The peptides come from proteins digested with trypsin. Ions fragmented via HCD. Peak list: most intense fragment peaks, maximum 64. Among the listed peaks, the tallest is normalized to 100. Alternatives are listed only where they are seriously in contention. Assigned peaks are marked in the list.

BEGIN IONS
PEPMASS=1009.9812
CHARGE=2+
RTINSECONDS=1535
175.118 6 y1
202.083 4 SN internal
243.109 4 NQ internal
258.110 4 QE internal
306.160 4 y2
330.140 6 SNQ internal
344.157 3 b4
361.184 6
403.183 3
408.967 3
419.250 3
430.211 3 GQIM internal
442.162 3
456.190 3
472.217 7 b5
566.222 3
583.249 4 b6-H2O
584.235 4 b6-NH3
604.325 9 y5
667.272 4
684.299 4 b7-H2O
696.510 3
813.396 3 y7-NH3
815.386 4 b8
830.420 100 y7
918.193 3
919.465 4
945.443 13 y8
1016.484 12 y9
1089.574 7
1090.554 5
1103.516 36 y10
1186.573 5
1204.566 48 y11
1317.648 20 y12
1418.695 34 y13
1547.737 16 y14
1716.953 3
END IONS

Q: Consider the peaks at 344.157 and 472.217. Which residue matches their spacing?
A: Subtraction gives 128.060, which matches the residue mass of glutamine (Q) (128.059).

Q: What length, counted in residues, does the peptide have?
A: Length: 19 residues.

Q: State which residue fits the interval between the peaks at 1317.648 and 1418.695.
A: Gap: 101.047 | Match: threonine (T) | Residue mass: 101.048

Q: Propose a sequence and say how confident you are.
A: {"AASNQETLTSADPEGQIMR": "almost certain"}

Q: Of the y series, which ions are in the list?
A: y1, y2, y5, y7, y8, y9, y10, y11, y12, y13 and y14.

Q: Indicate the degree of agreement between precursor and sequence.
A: Using the theoretical m/z of 1009.9760, one obtains an error of +5.1 ppm.

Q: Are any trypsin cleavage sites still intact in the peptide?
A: No site was missed.

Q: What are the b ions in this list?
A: b4, b5 and b8.